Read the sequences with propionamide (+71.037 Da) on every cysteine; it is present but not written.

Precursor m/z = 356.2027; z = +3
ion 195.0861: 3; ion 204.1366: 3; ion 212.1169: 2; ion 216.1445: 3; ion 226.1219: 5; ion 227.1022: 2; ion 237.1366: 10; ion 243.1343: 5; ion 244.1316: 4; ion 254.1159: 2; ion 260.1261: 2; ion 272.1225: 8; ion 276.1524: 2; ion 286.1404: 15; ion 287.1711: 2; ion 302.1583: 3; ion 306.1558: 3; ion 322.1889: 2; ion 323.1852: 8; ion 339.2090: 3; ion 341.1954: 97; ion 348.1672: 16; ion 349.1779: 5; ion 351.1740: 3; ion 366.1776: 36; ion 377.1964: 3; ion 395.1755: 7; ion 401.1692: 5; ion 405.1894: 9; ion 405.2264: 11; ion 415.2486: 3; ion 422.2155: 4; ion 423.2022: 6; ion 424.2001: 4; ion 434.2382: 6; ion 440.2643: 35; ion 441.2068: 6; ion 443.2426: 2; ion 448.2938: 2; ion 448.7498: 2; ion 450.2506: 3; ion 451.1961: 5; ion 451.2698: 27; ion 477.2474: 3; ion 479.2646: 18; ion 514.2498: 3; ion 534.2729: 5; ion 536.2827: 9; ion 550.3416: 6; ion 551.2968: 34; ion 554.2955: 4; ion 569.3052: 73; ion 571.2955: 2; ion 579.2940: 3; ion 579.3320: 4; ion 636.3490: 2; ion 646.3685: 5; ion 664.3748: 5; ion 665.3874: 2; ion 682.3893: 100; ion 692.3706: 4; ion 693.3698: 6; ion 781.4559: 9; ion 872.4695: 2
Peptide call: LGDVIEVHGK (prob. 0.99)
Modifications: none
Formula: C47H79N13O15
Monoisotopic mass: 1065.5819 Da
Matched intensity: 71%
Bonds covered: 8 of 9
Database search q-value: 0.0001
Termini: one end was not made by the enzyme
Residues the ladder does not order: G9-K10
Interpreted peaks:
ion 195.0861: 3 (HG internal); ion 204.1366: 3 (y2); ion 212.1169: 2 (none); ion 216.1445: 3 (none); ion 226.1219: 5 (none); ion 227.1022: 2 (none); ion 237.1366: 10 (VH internal); ion 243.1343: 5 (IE internal); ion 244.1316: 4 (none); ion 254.1159: 2 (none); ion 260.1261: 2 (none); ion 272.1225: 8 (GDV internal); ion 276.1524: 2 (y5-H2O²⁺); ion 286.1404: 15 (b3); ion 287.1711: 2 (none); ion 302.1583: 3 (none); ion 306.1558: 3 (none); ion 322.1889: 2 (none); ion 323.1852: 8 (y3-H2O); ion 339.2090: 3 (none); ion 341.1954: 97 (y3); ion 348.1672: 16 (EVH-H2O internal); ion 349.1779: 5 (none); ion 351.1740: 3 (none); ion 366.1776: 36 (EVH internal); ion 377.1964: 3 (none); ion 395.1755: 7 (none); ion 401.1692: 5 (none); ion 405.1894: 9 (none); ion 405.2264: 11 (none); ion 415.2486: 3 (none); ion 422.2155: 4 (none); ion 423.2022: 6 (EVHG internal); ion 424.2001: 4 (none); ion 434.2382: 6 (none); ion 440.2643: 35 (y4); ion 441.2068: 6 (none); ion 443.2426: 2 (none); ion 448.2938: 2 (none); ion 448.7498: 2 (y8²⁺); ion 450.2506: 3 (none); ion 451.1961: 5 (none); ion 451.2698: 27 (none); ion 477.2474: 3 (y9²⁺); ion 479.2646: 18 (IEVH internal); ion 514.2498: 3 (none); ion 534.2729: 5 (none); ion 536.2827: 9 (none); ion 550.3416: 6 (none); ion 551.2968: 34 (y5-H2O); ion 554.2955: 4 (none); ion 569.3052: 73 (y5); ion 571.2955: 2 (none); ion 579.2940: 3 (none); ion 579.3320: 4 (none); ion 636.3490: 2 (none); ion 646.3685: 5 (none); ion 664.3748: 5 (y6-H2O); ion 665.3874: 2 (none); ion 682.3893: 100 (y6); ion 692.3706: 4 (none); ion 693.3698: 6 (none); ion 781.4559: 9 (y7); ion 872.4695: 2 (none)

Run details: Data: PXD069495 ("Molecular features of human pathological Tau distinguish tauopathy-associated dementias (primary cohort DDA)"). Sample: Homo sapiens. Recorded for this sample: material: cerebral cortex; clinical group: Alzheimer disease; extract: sarkosyl-insoluble fraction. Proteolysis was carried out with trypsin. Instrument: timsTOF Pro.